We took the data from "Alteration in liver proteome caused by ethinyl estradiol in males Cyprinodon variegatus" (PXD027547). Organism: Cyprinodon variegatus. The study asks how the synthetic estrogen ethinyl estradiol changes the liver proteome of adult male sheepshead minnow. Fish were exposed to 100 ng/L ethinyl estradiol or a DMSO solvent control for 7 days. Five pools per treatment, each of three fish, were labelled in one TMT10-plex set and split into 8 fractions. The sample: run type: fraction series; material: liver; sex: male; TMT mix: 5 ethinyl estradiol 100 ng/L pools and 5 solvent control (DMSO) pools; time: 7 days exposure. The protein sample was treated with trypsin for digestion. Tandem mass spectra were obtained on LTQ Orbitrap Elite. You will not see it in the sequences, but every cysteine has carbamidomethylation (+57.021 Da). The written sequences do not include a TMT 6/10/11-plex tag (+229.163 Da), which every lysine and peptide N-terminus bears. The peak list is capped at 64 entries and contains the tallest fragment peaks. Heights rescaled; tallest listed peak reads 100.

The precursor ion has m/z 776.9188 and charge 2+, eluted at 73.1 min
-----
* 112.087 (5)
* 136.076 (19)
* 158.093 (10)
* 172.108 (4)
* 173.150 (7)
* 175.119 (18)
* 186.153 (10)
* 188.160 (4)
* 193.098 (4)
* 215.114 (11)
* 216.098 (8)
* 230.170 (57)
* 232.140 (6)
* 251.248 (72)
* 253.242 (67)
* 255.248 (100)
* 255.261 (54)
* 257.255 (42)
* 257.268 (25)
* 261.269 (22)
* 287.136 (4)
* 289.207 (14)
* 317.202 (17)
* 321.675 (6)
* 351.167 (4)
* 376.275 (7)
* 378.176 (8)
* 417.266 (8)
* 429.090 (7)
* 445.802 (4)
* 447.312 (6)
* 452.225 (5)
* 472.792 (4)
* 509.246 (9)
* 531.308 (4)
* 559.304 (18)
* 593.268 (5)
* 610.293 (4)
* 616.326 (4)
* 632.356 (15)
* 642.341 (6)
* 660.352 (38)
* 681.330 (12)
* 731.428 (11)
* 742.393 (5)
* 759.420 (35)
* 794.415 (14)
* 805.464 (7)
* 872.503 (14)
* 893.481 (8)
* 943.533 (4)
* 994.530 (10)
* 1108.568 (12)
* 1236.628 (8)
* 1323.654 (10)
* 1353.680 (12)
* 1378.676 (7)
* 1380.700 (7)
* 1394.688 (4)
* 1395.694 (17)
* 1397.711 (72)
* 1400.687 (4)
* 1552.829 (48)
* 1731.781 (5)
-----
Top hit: SQNTVIATGGYGR [99%]
Modifications: only the fixed ones
Elemental formula: C63[13C]4H110N19[15N]O22
Precursor error: +1.4 ppm
Bond coverage: 11 of 12
From protein: Succinate dehydrogenase [ubiquinone] flavoprotein subunit, mitochondrial (A0A3Q2DQ87)
Species: Cyprinodon variegatus
Neutral mass: 1551.823 Da
Peak identities:
112.087 → Imm-R-NH3
136.076 → Imm-Y
158.093 → y1-NH3
175.119 → y1
215.114 → y2-NH3
216.098 → int TGG
230.170 → whole tag
232.140 → y2
287.136 → int ATGG
289.207 → a1
317.202 → b1
378.176 → y3-NH3
417.266 → a2
452.225 → y4
509.246 → y5
531.308 → a3
559.304 → b3
593.268 → y6-NH3
610.293 → y6
632.356 → a4
642.341 → b4-H2O
660.352 → b4
681.330 → y7
731.428 → a5
742.393 → b5-NH3
759.420 → b5
794.415 → y8
872.503 → b6
893.481 → y9
943.533 → b7
994.530 → y10
1108.568 → y11
1236.628 → y12
1552.829 → p